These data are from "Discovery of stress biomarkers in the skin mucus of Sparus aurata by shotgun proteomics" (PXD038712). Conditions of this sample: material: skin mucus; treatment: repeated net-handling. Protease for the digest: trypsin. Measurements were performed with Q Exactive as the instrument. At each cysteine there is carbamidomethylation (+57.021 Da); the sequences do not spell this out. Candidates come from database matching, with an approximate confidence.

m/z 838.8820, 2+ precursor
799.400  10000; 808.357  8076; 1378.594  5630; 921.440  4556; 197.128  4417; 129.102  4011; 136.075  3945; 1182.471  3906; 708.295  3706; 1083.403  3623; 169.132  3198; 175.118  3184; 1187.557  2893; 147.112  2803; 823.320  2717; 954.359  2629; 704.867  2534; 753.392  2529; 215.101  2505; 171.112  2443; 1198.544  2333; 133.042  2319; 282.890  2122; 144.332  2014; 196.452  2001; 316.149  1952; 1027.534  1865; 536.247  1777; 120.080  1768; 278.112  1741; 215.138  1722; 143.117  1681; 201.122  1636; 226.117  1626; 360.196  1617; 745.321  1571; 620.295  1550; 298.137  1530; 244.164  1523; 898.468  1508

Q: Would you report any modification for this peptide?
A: No.

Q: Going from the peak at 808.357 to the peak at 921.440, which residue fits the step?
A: That is a gap of 113.083, so it matches leucine or isoleucine (L/I) (residue mass 113.084).

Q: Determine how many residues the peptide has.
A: 15 residues long.

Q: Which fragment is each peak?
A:
147.112 → y1 +K
620.295 → y6
808.357 → y8 +GM
921.440 → y9 +I
1198.544 → y11 +NY
215.101 → b2 +VD
316.149 → b3 +T
129.102 → y1-H2O
298.137 → b3-H2O
136.075 → imm. Y

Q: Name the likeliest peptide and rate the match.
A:
* VDTYNYIGMGNSTNK, probability 99%
Looks chimeric with: VAQPVVEMDGDEMTR (2+, m/z 838.88): b2 171.112, y1 175.118, y4 536.247, y6 708.295, y7 823.320, y8 954.359, y9 1083.403, y10 1182.471, y12 1378.594